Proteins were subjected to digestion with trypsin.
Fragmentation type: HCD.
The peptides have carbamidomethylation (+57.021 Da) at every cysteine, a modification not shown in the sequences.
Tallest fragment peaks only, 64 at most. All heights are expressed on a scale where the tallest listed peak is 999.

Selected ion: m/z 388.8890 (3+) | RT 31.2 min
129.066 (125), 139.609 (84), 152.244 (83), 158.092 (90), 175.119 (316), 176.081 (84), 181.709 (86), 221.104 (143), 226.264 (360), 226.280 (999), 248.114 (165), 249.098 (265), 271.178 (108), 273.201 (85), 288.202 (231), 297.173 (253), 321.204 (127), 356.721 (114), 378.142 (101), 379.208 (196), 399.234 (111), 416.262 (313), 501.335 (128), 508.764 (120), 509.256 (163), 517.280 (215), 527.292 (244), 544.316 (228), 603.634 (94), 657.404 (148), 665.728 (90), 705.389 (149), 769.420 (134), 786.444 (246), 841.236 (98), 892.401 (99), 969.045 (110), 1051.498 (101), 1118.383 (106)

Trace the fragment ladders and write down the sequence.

For the precursor at m/z 388.8890 in charge state 3+, the neutral mass is 1163.645 Da.

y ladder (C-terminus first), start = water + proton (19.018):
y1 175.119: +156.101 = R
y2 288.202: +113.083 = L/I
y3 416.262: +128.060 = Q
y4 544.316: +128.054 = Q
y5 657.404: +113.088 = L/I
y6 786.444: +129.040 = E
What remains between the final y ion and the whole peptide (MH+)? 378.21 = an open gap

Reading, N- to C-terminus: <gap 378.21>ELQQLR (unresolved stretches are given as masses). Leu and Ile weigh the same, so both are written L.

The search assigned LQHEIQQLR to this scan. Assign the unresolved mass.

LQH accounts for the 378.21 gap (calc. 378.202).
Total: 1163.641 Da calculated, 1163.645 Da from the precursor.

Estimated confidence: 99%
Fragment annotation:
158.092 y1-NH3
175.119 y1
271.178 y2-NH3
288.202 y2
379.208 b3
399.234 y3-NH3
416.262 y3
517.280 y8-H2O^2+
527.292 y4-NH3
544.316 y4
657.404 y5
769.420 y6-NH3
786.444 y6